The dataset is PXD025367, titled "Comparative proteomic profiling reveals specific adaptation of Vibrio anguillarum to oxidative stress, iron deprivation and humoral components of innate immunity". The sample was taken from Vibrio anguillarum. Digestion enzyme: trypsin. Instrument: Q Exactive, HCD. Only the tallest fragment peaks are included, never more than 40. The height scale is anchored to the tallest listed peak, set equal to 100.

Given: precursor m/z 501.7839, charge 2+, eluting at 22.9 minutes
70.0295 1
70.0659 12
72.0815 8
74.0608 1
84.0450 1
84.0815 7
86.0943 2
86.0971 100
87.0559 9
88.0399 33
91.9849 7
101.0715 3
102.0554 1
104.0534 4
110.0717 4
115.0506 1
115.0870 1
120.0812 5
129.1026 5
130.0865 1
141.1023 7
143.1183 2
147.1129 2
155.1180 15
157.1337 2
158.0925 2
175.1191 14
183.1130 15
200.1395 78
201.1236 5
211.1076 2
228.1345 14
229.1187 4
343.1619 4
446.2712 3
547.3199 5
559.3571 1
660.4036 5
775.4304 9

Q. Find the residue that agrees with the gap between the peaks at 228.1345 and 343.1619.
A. The distance between the peaks is 115.0274, which fits the residue mass of aspartate (D), 115.0269.

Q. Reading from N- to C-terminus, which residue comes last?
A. That is arginine (R).

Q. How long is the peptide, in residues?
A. The peptide is 9 residues long.

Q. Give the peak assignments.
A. y1 +R = 175.1191, y4 +SAI = 446.2712, y5 +T = 547.3199, y6 +I = 660.4036, y7 +D = 775.4304, b2 +NI = 228.1345, b3 +D = 343.1619, y1-NH3 = 158.0925, b2-NH3 = 211.1076, a1 = 87.0559, a2 = 200.1395, int. ID-CO = 201.1236, int. ID = 229.1187, imm(T) = 74.0608, imm(L/I) = 86.0971, imm(D) = 88.0399

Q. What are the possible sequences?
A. NIDITSAIR
ID confidence: 0.99
Next best: -

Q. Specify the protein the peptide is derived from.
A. Ribosome-associated translation inhibitor RaiA (raiA, A0A289GA22), residues 9 to 17.

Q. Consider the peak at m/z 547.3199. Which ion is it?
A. Peak m/z 547.3199 -> y5: the last 5 residues (TSAIR), charge 1+.

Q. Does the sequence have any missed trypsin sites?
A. Missed sites: 0.